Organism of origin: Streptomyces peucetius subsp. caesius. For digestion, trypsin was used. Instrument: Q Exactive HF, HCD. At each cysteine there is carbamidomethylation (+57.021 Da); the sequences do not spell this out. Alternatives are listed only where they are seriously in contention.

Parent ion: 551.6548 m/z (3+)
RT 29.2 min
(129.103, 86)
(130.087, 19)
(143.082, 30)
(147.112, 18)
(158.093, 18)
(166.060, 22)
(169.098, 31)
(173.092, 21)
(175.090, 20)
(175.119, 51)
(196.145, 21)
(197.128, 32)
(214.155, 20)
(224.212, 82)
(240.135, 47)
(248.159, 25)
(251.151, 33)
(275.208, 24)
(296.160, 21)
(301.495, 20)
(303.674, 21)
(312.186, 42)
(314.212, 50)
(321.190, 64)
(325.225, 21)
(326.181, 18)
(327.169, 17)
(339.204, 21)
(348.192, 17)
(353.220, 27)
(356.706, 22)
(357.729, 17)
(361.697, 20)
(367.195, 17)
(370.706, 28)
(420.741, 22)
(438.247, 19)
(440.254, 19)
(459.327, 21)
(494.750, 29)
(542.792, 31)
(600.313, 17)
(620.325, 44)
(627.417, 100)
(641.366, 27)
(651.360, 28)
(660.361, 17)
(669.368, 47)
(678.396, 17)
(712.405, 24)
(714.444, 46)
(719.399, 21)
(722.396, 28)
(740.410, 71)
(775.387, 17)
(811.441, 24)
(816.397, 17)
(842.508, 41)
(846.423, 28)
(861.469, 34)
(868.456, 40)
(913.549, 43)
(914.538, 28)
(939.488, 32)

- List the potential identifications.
  1) EGLRNVAAGASPAALKK | 0.99

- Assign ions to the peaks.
  129.103	y1-18
130.087	y1-17
147.112	y1
240.135	int. PAA
275.208	y2
314.212	y6(2+)
326.181	b6-18(2+)
353.220	int. PAAL
357.729	y7(2+)
361.697	b7-18(2+)
370.706	b7(2+)
438.247	b4-18
459.327	y4
627.417	y6
651.360	b6-18
669.368	b6
712.405	a7
714.444	y7
722.396	b7-18
740.410	b7
811.441	b8
842.508	y9
868.456	b9
913.549	y10

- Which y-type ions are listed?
  y1, y2, y4, y6, y7, y9 and y10.

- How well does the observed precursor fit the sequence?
  Taking 551.6529 as the calculated m/z, the error equals +3.4 ppm.

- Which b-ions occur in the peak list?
  b6, b7, b8 and b9.

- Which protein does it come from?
  Chaperonin GroEL (groL, A0ABY6IDB0), residues 101 to 117.